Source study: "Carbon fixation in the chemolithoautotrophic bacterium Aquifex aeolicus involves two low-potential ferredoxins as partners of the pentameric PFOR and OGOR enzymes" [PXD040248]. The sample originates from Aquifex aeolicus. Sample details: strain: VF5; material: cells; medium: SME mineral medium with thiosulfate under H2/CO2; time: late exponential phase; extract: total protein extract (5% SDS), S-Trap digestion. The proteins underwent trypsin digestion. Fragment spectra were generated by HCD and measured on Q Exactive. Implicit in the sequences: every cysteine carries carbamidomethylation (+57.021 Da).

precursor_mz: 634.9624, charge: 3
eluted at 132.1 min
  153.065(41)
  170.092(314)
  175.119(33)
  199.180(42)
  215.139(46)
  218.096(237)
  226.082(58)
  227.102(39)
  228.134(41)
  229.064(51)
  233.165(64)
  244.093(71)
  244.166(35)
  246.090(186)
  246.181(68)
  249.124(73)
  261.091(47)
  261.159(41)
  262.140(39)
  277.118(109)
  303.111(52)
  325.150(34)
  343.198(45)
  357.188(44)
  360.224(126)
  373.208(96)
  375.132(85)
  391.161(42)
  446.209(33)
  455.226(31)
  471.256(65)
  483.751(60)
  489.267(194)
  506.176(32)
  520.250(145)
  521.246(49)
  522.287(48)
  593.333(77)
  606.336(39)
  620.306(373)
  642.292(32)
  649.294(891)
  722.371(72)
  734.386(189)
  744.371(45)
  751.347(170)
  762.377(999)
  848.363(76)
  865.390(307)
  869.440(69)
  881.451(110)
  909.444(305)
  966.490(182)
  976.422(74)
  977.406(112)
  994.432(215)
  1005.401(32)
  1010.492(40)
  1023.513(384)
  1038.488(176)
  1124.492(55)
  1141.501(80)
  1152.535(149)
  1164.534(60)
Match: REAYELFENMMENVK
Chance of being right: 0.99
PTMs: none; Calculated monoisotopic mass: 1901.8652 Da; Error: +0.1 ppm; Explained intensity: 74%; Bonds covered: 11 of 14; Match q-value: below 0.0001; Neutral mass: 1901.865 Da
Fragment assignments: b6 at 762.377 | b5 at 649.294 | y5 at 620.306 | b3-H2O(2+) at 170.092 | y7 at 865.390 | b7 at 909.444 | y8 at 994.432 | y4 at 489.267 | a6 at 734.386 | b8 at 1038.488 | y6 at 751.347 | b9 at 1152.535 | b4 at 520.250 | y3 at 360.224 | y8-NH3 at 977.406 | a7 at 881.451 | int(FE) at 277.118 | int(ENM) at 375.132 | y9 at 1141.501 | y7-NH3 at 848.363 | y8-H2O at 976.422 | int(FE-CO) at 249.124 | int(EN) at 244.093 | y2 at 246.181 | y4-H2O at 471.256 | int(LF-CO) at 233.165 | int(EN-H2O) at 226.082 | int(ME) at 261.091 | y3-NH3 at 343.198 | b6-H2O at 744.371 | b3 at 357.188 | int(FEN) at 391.161 | int(LF) at 261.159 | a8 at 1010.492 | b5(2+) at 325.150 | int(ENMM) at 506.176 | b10(2+) at 642.292 | b7(2+) at 455.226
Probable second peptide in the scan: NMGPFEAFLDK, charge 2, m/z 634.80; its peaks: b2 at 246.090 | y2 at 262.140 | b3 at 303.111 | y5 at 593.333 | y6 at 722.371 | y7 at 869.440 | y8 at 966.490 | y9 at 1023.513